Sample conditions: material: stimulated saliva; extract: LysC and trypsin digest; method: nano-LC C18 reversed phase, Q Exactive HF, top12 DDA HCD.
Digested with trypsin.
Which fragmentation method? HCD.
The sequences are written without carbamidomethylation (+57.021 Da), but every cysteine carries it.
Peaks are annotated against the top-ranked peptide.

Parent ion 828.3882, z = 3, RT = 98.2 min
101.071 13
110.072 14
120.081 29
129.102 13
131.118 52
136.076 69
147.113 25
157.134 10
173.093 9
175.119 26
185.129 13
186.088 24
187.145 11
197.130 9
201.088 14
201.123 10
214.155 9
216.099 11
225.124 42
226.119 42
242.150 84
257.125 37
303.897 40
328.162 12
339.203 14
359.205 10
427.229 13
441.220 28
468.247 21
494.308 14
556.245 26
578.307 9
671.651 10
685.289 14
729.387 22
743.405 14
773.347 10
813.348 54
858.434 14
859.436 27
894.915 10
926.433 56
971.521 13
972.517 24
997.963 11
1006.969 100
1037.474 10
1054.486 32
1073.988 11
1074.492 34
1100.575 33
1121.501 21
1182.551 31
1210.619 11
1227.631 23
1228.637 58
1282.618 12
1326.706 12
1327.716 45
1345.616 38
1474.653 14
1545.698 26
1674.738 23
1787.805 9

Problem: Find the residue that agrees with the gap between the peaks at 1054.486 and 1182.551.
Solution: Observed difference: 128.065. Matching residue: glutamine (Q). Residue mass: 128.059.

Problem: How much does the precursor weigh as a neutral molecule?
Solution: M = (m/z − 1.00728) × 3 = 2482.143 Da.

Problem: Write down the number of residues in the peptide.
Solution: Number of residues: 20.

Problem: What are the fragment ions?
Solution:
m/z 175.12: y1 +R
m/z 441.22: y3 +HQ(+0.98)
m/z 556.25: y4 +D
m/z 685.29: y5 +E
m/z 813.35: y6 +Q
m/z 926.43: y7 +L
m/z 1054.49: y8 +Q
m/z 1182.55: y9 +Q
m/z 1345.62: y10 +Y
m/z 1474.65: y11 +E
m/z 1545.70: y12 +A
m/z 773.35: y12++
m/z 1674.74: y13 +E
m/z 1787.81: y14 +L
m/z 1006.97: y16++ +PQ
m/z 1121.50: y18++ +ND
m/z 242.15: b2 +LQ
m/z 1037.47: y8-NH3
m/z 997.96: y16-H2O++
m/z 225.12: b2-NH3
m/z 214.16: a2
m/z 173.09: internal EA-CO
m/z 201.09: internal EA
m/z 226.12: internal PQ
m/z 257.13: internal QQ
m/z 339.20: internal PQL
m/z 468.25: internal PQLE
m/z 101.07: immonium Q
m/z 110.07: immonium H
m/z 136.08: immonium Y

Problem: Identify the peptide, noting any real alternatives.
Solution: LQNDPQLEAEYQQLQEDHQ(+0.98)R - very high, 99%

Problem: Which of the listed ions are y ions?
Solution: y1, y3, y4, y5, y6, y7, y8, y9, y10, y11, y12, y13, y14, y16 and y18.

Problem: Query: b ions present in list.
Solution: b2.

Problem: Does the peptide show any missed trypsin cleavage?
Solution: No site was missed.